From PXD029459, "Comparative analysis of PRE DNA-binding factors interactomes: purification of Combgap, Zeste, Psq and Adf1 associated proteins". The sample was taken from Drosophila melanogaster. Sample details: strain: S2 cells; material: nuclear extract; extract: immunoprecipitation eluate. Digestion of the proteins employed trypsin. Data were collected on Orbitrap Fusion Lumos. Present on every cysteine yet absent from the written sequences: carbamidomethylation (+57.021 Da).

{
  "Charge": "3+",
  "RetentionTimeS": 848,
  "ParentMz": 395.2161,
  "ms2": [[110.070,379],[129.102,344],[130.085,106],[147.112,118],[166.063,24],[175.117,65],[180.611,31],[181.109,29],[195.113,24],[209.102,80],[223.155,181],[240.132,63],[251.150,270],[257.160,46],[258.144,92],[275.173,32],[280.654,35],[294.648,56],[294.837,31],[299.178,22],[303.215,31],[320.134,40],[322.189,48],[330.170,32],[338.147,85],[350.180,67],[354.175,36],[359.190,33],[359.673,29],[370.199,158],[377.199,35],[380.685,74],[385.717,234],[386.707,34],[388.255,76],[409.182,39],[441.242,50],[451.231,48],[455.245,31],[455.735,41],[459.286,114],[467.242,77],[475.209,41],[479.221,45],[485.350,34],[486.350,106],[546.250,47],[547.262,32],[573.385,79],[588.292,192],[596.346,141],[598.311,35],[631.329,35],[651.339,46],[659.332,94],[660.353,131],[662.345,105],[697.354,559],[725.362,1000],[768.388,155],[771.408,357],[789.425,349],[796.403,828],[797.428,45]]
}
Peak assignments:
- y1, 147.11
- y2, 275.17
- y3, 388.26
- y4, 459.29
- y5, 596.35
- y8^2, 467.24
- b2, 251.15
- b5, 588.29
- b5^2, 294.65
- b6, 725.36
- b8^2, 455.25
- y1-H2O, 129.10
- y1-NH3, 130.09
- y2-H2O, 257.16
- y2-NH3, 258.14
- b3-H2O, 370.20
- b4-H2O, 441.24
- b6-H2O^2, 354.18
- a2, 223.16
- a6, 697.35
- int. HAE-H2O, 320.13
- int. LHA, 322.19
- int. HAE, 338.15
- int. AEHA, 409.18
- int. LHAE, 451.23
- immonium H, 110.07
Rank 1: HLHAEHALQK
Probability: 99%
Modifications: none
Calculated mass: 1182.6258 Da
Mass error: +0.6 ppm
Matched intensity: 55%
Bonds covered: 6 of 9
Organism: Drosophila melanogaster
Observed mass: 1182.626 Da